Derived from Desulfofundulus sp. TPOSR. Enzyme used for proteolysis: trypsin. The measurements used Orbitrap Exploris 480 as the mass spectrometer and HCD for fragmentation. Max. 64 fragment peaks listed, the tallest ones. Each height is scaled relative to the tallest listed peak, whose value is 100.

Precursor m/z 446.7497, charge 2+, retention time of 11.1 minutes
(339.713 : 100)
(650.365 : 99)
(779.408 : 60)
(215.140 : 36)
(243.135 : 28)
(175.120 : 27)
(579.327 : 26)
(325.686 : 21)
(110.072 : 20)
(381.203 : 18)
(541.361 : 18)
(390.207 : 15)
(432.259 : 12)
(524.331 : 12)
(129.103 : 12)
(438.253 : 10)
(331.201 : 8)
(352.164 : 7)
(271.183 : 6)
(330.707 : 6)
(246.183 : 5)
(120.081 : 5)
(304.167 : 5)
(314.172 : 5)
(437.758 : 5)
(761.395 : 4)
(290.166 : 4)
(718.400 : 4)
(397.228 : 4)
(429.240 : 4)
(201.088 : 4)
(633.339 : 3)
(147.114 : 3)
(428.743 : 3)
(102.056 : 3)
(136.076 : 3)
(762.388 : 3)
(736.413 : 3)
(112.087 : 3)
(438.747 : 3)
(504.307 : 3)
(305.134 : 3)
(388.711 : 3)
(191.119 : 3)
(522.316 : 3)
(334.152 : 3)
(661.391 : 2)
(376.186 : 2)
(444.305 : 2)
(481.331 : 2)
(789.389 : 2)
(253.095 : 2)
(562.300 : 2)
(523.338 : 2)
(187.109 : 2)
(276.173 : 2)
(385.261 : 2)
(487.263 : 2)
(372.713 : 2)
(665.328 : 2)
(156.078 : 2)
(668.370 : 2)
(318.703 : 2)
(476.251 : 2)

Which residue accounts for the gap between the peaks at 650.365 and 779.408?
The observed gap, 129.043, agrees with the residue mass of glutamate (E), 129.043.

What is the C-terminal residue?
That is arginine (R).

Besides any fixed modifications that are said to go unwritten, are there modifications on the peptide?
The answer is no.

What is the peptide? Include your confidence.
IEAFKER
Probability correct: 0.99
Other candidates: none in contention

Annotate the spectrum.
102.056 [Imm-E], 112.087 [Imm-R-NH3], 120.081 [Imm-F], 175.120 [y1], 201.088 [int(EA)], 215.140 [a2], 243.135 [b2], 276.173 [int(FK)], 290.166 [y4^2+], 314.172 [b3], 325.686 [y5^2+], 381.203 [y6-H2O^2+], 390.207 [y6^2+], 432.259 [y3], 476.251 [int(EAFK)], 562.300 [y4-NH3], 579.327 [y4], 633.339 [y5-NH3], 650.365 [y5], 761.395 [y6-H2O], 762.388 [y6-NH3], 779.408 [y6]

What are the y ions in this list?
y1, y3, y4, y5 and y6.

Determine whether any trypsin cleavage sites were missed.
Missed after K5; count 1.

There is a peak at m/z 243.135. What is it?
The peak at m/z 243.135 is the ion b2, which here means the first 2 residues (IE), charge 1+.